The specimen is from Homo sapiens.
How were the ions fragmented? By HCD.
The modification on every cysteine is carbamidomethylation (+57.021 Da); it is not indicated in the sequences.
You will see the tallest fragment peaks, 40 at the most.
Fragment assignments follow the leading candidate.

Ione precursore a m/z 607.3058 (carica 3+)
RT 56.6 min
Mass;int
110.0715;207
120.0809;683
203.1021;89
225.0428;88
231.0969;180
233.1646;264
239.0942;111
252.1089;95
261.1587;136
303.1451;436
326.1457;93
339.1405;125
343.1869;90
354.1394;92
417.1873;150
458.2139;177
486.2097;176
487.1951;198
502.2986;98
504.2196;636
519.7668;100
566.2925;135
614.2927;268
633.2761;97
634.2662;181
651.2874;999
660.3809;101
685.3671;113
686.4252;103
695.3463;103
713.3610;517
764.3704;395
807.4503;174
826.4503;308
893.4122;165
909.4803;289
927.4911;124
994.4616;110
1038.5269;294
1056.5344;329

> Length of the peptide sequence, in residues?
It has 15 residues.

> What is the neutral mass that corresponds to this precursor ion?
(m/z − 1.00728) × 3 = 1818.896 Da.

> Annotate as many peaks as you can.
y2 +HF 303.1451, y3 +N 417.1873, y4 +S 504.2196, y5 +F 651.2874, y5^2+ 326.1457, y6 +L 764.3704, y7 +E 893.4122, y8 +T 994.4616, b2 +FL 261.1587, b5 +THD 614.2927, b6 +V 713.3610, b7 +L 826.4503, b8 +T 927.4911, b9 +E 1056.5344, y4-H2O 486.2097, y4-NH3 487.1951, y5-H2O 633.2761, y5-NH3 634.2662, b6-H2O 695.3463, b8-H2O 909.4803, b9-H2O 1038.5269, b9-H2O^2+ 519.7668, a2 233.1646, a6 685.3671, int. TE-CO 203.1021, int. TE 231.0969, int. NH 252.1089, int. SNH 339.1405, int. THD 354.1394, imm(H) 110.0715, imm(F) 120.0809

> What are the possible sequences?
1. FLTHDVLTELFSNHF	99%

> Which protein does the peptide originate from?
Transient receptor potential cation channel subfamily M member 8 (TRPM8, Q7Z2W7), residues 487 to 501.

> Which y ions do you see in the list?
y2, y3, y4, y5, y6, y7 and y8.

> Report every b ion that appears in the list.
b2, b5, b6, b7, b8 and b9.

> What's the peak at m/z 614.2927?
The m/z 614.2927 peak is b5, meaning the first 5 residues (FLTHD), charge 1+.